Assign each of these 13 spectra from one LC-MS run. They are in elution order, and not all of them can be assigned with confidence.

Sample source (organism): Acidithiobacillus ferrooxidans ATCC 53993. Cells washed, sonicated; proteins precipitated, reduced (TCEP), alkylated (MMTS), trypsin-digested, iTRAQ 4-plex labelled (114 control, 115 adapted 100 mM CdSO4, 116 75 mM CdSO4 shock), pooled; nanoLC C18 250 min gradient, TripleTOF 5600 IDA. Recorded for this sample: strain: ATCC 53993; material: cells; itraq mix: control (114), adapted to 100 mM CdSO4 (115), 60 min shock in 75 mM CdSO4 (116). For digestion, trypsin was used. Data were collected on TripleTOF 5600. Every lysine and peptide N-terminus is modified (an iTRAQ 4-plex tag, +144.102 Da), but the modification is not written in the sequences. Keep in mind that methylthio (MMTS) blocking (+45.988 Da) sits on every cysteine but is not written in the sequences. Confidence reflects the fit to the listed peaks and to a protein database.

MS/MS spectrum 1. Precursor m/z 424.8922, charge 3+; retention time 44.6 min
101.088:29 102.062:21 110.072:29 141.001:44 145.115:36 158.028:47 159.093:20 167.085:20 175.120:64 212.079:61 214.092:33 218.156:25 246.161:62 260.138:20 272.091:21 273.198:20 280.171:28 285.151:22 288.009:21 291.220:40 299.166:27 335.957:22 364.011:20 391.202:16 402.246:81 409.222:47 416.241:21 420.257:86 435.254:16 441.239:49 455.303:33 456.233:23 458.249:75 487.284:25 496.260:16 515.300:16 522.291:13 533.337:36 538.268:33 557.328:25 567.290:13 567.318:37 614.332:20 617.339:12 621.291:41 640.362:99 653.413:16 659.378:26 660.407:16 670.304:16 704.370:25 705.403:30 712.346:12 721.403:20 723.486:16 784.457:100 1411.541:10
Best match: TYETTLEK
Confidence: 0.65
Precursor neutral mass: 1271.655 Da
Peak assignments: 420.257 is y2, 402.246 is y2-H2O, 246.161 is b1, 409.222 is b2, 621.291 is b4-H2O, 291.220 is y1, 533.337 is y3, 538.268 is b3

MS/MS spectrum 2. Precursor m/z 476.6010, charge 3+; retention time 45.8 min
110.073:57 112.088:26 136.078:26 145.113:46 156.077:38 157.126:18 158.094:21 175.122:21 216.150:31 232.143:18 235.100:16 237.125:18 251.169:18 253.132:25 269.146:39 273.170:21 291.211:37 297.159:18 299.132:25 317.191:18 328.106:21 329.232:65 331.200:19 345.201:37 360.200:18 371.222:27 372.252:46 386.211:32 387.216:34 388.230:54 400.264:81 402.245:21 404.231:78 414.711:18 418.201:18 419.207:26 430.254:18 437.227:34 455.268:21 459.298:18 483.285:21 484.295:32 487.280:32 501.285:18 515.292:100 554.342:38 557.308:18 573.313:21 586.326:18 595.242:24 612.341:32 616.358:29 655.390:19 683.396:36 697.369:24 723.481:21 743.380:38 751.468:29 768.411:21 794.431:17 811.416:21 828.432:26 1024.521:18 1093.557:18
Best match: ATSPVPDDIGRR
Confidence: 0.95
Molecular formula: C57[13C]3H102N19[15N]O20
Protein: (Fe-S)-binding protein (DN052_04095, A0A2W1K704)
Precursor neutral mass: 1426.781 Da
Peak assignments: 404.231 is b3, 145.113 is tag ion, 216.150 is b1, 616.358 is y5, 371.222 is y3-NH3, 828.432 is y7, 112.088 is imm(R-NH3), 158.094 is y1-NH3, 175.122 is y1, 811.416 is y7-NH3, 501.285 is b4, 251.169 is y4^2+, 794.431 is b7-H2O

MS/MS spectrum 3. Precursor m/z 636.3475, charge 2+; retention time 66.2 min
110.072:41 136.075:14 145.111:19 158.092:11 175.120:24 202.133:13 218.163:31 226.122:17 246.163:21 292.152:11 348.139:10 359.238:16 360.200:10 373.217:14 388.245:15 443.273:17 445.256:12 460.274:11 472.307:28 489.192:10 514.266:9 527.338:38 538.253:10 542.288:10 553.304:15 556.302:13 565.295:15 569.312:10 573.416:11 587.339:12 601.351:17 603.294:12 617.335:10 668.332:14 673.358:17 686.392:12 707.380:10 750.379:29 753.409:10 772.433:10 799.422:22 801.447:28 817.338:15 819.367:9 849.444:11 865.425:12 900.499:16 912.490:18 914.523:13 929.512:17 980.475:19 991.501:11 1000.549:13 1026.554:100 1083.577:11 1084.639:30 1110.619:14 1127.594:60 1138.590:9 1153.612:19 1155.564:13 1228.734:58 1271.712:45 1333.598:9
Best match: TPQAEELLAR
Confidence: 0.65
Precursor neutral mass: 1270.680 Da
Peak assignments: 1026.554 is b8, 1271.712 is p, 218.163 is a1, 801.447 is y7, 175.120 is y1, 145.111 is tag ion, 912.490 is y8-NH3, 443.273 is a3, 929.512 is y8, 359.238 is y3, 158.092 is y1-NH3

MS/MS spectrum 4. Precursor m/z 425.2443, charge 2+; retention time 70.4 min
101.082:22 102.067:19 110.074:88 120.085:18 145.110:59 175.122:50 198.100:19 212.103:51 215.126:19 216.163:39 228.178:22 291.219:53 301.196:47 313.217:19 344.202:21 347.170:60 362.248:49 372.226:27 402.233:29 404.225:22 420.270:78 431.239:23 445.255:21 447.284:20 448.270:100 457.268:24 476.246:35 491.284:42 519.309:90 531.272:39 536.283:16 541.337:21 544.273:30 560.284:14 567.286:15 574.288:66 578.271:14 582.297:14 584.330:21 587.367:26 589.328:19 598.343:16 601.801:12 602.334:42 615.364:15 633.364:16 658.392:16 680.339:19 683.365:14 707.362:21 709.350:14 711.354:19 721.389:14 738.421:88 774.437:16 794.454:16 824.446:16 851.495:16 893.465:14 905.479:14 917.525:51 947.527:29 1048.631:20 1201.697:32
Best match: unknown
Precursor neutral mass: 848.474 Da

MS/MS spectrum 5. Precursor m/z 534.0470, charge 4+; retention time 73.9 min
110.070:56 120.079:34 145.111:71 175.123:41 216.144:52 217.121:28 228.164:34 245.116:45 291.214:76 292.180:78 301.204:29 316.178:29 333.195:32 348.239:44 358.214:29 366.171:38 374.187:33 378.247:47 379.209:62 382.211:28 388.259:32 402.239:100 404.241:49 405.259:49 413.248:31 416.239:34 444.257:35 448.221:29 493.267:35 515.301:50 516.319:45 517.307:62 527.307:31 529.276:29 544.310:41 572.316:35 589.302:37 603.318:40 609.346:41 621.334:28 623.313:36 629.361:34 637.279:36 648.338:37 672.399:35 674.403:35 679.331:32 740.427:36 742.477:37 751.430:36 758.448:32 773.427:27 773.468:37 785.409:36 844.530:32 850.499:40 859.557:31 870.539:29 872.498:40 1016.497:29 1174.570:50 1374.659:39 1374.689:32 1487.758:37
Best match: no confident match
Precursor neutral mass: 2132.159 Da

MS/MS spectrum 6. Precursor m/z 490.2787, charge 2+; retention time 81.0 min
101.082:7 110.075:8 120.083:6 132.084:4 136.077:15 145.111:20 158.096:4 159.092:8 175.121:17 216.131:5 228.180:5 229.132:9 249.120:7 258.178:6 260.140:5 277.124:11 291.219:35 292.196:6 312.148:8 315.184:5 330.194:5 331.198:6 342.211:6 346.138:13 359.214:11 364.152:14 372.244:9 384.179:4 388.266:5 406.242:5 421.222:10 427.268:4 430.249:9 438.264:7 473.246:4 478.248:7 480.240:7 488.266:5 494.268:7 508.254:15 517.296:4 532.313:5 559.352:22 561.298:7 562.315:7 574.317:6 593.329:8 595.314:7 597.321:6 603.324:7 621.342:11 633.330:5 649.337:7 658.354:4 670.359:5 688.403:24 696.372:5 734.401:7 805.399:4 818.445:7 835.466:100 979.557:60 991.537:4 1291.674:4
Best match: FESLLAR
Confidence: 0.80
Precursor neutral mass: 978.543 Da
Peak assignments: 688.403 is y6, 559.352 is y5, 145.111 is tag ion, 175.121 is y1, 508.254 is b3, 621.342 is b4, 421.222 is b2, 229.132 is y2-NH3, 603.324 is b4-H2O, 342.211 is y3-NH3, 120.083 is imm(F)

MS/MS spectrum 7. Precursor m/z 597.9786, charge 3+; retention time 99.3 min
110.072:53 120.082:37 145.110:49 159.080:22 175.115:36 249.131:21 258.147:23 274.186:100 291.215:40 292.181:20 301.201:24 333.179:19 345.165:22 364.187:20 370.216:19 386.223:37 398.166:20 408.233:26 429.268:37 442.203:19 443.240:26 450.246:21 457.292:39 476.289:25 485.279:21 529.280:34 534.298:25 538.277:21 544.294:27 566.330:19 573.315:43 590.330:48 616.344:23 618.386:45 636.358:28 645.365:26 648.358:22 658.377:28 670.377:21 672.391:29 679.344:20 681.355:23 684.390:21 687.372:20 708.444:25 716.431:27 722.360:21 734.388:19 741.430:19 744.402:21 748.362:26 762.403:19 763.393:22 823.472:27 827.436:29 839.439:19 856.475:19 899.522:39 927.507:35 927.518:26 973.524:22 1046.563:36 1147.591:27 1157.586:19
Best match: no peptide assigned
Precursor neutral mass: 1790.914 Da

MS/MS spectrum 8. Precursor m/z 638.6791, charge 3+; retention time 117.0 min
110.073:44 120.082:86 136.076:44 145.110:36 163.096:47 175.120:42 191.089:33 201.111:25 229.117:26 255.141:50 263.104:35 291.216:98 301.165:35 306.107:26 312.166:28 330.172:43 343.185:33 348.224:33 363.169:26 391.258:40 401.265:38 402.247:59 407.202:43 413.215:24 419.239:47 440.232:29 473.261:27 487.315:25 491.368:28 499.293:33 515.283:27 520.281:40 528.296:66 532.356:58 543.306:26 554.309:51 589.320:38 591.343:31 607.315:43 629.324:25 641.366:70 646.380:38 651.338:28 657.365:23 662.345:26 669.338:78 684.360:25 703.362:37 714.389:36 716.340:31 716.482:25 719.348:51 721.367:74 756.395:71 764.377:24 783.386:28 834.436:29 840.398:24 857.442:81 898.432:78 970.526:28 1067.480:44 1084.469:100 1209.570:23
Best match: unassigned
Precursor neutral mass: 1913.015 Da

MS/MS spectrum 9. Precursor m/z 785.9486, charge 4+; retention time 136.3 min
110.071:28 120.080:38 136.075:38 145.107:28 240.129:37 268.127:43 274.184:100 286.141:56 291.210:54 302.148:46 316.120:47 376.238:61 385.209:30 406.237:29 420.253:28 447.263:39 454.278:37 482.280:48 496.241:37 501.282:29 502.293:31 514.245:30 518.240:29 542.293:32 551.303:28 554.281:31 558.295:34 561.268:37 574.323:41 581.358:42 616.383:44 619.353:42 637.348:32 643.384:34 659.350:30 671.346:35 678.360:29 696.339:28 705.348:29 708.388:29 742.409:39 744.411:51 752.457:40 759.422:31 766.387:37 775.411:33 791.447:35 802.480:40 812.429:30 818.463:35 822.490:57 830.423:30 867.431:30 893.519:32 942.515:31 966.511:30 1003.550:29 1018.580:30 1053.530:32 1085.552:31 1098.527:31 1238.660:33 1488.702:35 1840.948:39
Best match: no confident match
Precursor neutral mass: 3139.765 Da

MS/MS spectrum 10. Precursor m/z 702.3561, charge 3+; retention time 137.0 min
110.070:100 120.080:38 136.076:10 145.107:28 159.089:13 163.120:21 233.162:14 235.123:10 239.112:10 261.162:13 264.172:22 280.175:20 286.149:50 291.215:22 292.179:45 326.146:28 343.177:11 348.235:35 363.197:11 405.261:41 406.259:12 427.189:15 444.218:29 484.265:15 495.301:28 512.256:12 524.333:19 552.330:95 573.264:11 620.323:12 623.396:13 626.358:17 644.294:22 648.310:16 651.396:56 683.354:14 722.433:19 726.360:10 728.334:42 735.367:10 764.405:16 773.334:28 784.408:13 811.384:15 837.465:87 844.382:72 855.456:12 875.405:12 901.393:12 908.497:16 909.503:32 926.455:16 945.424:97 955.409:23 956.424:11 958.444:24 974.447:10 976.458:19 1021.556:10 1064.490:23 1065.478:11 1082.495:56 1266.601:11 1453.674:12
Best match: no reliable match
Precursor neutral mass: 2104.046 Da

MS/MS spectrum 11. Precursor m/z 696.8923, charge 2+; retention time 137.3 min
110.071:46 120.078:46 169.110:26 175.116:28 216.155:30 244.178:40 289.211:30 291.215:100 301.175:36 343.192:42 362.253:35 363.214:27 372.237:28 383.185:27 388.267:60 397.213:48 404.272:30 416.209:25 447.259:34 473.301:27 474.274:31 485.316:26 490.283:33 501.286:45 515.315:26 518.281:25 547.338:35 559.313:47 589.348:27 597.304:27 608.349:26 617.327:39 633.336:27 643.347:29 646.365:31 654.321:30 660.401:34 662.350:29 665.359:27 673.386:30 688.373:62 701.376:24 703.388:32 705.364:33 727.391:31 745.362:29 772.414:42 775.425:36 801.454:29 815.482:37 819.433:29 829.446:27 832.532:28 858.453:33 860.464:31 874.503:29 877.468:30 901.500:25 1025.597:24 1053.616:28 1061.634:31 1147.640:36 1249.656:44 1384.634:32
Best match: none found
Precursor neutral mass: 1391.770 Da

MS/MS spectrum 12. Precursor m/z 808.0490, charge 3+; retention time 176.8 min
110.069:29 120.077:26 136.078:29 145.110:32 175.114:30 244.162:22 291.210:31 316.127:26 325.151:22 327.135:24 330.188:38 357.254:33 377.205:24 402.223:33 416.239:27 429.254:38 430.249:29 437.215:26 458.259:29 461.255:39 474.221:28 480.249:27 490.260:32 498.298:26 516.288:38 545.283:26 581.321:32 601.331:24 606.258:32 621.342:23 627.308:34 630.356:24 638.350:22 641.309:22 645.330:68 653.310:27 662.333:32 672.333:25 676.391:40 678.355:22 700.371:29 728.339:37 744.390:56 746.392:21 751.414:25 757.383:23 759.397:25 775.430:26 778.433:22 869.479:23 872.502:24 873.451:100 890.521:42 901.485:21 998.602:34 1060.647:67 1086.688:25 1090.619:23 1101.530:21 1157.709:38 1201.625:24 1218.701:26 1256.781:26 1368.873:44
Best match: no peptide assigned
Precursor neutral mass: 2421.125 Da

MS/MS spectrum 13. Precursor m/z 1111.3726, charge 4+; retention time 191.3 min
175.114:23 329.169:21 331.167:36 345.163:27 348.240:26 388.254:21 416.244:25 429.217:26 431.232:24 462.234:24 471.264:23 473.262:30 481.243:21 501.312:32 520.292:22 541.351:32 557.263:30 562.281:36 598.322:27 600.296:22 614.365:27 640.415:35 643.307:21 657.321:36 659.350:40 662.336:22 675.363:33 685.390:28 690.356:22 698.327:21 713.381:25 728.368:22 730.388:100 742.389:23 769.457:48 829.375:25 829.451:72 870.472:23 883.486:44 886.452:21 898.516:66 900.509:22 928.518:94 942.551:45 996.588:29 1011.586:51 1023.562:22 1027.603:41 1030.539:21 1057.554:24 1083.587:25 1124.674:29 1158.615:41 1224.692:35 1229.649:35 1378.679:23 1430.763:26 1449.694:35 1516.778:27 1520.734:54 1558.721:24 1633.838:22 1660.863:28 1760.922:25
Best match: unidentified
Precursor neutral mass: 4441.461 Da